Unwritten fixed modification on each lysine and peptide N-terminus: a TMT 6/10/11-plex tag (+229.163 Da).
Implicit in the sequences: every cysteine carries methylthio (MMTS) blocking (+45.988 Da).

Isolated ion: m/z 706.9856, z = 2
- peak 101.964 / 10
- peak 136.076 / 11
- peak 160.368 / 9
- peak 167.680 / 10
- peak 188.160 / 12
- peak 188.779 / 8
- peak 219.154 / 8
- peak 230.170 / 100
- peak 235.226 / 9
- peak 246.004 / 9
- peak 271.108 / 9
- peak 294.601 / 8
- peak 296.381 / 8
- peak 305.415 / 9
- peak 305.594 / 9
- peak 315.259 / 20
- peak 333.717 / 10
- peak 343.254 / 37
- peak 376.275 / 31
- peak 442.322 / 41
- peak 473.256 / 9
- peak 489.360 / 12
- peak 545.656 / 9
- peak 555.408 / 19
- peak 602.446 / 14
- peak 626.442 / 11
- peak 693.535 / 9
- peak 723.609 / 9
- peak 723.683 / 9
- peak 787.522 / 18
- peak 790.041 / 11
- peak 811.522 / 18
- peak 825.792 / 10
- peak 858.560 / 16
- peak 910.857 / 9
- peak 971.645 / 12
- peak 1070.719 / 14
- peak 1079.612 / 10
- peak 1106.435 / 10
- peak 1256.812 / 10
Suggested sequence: LVIAGQLLK 99%
Mods: only the fixed ones
Monoisotopic mass: 1411.9532 Da
Intensity explained: 60%
Protein match: Short-chain specific acyl-CoA dehydrogenase, mitochondrial (ACADS, A0A5F9C8K0)
Protein positions: 599-607
Organism: Oryctolagus cuniculus
Fragment ions:
* 230.170 = tag ion
* 315.259 = a1
* 343.254 = b1
* 376.275 = y1
* 442.322 = b2
* 489.360 = y2
* 555.408 = b3
* 602.446 = y3
* 626.442 = b4
* 787.522 = y5
* 811.522 = b6
* 858.560 = y6
* 971.645 = y7
* 1070.719 = y8

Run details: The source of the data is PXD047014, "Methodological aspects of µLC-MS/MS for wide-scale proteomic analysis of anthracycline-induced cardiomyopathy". The analysed material came from Oryctolagus cuniculus. Sample conditions: strain: New Zealand White; material: left ventricular myocardium; tmt channels: daunorubicin-treated and saline control, 3 animals each. Proteolytic enzyme: trypsin. Instrument: Q Exactive (fragmentation by HCD).